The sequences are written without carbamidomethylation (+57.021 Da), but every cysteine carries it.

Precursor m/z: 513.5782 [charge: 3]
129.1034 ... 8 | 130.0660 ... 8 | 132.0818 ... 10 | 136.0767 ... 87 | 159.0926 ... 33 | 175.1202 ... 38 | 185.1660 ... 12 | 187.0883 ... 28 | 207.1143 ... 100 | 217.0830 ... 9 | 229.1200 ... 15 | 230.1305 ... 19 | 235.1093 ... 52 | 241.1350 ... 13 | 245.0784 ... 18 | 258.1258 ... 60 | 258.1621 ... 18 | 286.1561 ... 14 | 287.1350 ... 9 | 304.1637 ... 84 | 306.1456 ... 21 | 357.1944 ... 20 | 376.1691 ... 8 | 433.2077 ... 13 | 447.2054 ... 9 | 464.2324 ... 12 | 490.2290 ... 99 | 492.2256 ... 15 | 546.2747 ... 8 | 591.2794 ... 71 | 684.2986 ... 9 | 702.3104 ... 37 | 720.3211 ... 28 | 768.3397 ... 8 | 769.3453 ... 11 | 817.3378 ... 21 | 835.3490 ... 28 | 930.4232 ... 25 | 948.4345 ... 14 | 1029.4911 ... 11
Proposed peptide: AYAWVLDETGEER 99%
Elemental formula: C68H99N17O24
Precursor mass error: +5.1 ppm
Cleavages seen: 10 of 12
Protein: HBS1-like protein (HBS1L, Q9Y450)
Protein positions: 308-320
Measured neutral mass: 1537.713 Da
Ions assigned:
imm. Y 136.08
imm. W 159.09
y1 175.12
a2 207.11
int(DE-CO) 217.08
int(LD) 229.12
int(AW-CO) 230.13
b2 235.11
int(DE) 245.08
int(AW) 258.13
y2-H2O 286.16
y2-NH3 287.14
y2 304.16
b3 306.15
int(AWV) 357.19
y3 433.21
a4 464.23
y4 490.23
b4 492.23
y5 591.28
y6-H2O 702.31
y6 720.32
y7-H2O 817.34
y7 835.35
y8-H2O 930.42
y9-H2O 1029.49

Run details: Sample species: Homo sapiens. Ion dissociation was performed by HCD.